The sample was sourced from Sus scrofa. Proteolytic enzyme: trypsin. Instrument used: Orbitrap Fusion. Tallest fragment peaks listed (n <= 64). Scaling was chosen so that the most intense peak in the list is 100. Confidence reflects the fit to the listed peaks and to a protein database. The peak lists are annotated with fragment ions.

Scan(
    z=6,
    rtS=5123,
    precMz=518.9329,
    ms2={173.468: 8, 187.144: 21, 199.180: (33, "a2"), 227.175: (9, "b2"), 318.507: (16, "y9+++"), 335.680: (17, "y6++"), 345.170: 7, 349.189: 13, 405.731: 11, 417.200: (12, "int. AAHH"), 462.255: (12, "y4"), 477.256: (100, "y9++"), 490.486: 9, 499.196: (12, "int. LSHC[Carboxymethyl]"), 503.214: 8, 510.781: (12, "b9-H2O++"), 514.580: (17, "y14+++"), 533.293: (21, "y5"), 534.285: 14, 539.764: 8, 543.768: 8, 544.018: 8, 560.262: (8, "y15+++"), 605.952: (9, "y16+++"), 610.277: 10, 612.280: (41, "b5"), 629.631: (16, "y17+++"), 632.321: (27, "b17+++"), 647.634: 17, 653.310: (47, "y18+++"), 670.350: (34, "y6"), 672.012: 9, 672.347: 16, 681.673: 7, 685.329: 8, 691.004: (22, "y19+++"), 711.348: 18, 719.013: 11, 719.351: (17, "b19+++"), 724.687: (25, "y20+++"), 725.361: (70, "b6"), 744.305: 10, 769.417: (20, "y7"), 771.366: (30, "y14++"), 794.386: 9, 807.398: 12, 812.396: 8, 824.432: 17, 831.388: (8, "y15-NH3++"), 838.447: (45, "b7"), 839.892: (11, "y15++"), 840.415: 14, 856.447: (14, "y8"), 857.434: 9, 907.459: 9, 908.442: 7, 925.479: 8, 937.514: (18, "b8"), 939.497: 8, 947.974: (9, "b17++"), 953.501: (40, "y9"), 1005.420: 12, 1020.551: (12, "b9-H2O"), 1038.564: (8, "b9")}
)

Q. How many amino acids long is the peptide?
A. A total of 28 residues.

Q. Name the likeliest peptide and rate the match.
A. LLSHC[Carboxymethyl]LLVTLAAHHPDDFNPSVHASLDK 99%

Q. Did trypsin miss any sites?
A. No site was missed.

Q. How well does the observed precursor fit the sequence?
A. The error is +1.2 ppm, given a calculated m/z of 518.9323.

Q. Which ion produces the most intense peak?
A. You are looking at y9++ at m/z 477.256, which corresponds to the last 9 residues (PSVHASLDK), charge 2+.